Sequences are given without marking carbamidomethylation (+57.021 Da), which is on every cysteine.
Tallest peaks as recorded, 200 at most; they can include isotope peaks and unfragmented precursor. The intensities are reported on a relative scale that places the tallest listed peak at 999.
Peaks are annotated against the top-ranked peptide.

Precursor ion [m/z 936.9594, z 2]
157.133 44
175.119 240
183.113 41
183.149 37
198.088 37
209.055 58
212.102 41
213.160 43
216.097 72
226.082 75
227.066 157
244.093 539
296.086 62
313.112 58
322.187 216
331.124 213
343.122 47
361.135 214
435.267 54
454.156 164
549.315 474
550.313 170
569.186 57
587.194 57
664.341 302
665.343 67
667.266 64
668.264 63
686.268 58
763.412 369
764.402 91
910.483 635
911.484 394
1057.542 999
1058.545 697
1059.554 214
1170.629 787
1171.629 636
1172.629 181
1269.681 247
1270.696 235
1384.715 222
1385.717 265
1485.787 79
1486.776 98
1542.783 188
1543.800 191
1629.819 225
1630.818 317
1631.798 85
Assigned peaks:
175.119: y1+
322.187: y2+
435.267: y3+
549.315: y4+
664.341: y5+
763.412: y6+
910.483: y7+
1057.542: y8+
1170.629: y9+
1269.681: y10+
1384.715: y11+
1485.787: y12+
1542.783: y13+
1629.819: y14+
244.093: b2+
331.124: b3+
226.082: b2-H2O+
227.066: b2-NH3+
313.112: b3-H2O+
587.194: b6-NH3+
686.268: b7-NH3+
216.097: a2+
213.160: internal-VL
361.135: internal-SGTD
550.313: y4+ isotope
665.343: y5+ isotope
911.484: y7+ isotope
1058.545: y8+ isotope
1059.554: y8+ 2nd isotope
1171.629: y9+ isotope
1172.629: y9+ 2nd isotope
1385.717: y11+ isotope
1630.818: y14+ isotope
Potential peptides:
#1 DQSGTDVLFFVDNIFR, probability 99%
Chemical formula: C85H125N21O27 | Calculated mass: 1871.9054 Da | Bonds covered: 14 of 15 | Source protein: ATP synthase subunit beta (atpD, Q5LNP1) | Organism: Ruegeria pomeroyi | Observed mass: 1871.904 Da | Residues whose order the peaks leave open: D1-Q2

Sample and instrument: The study covers Alteromonas macleodii and Ruegeria pomeroyi DSS-3. Conditions of this sample: strain: DSS-3; material: cells; medium: acetate. Protease used: trypsin. For these measurements the instrument was Orbitrap Fusion.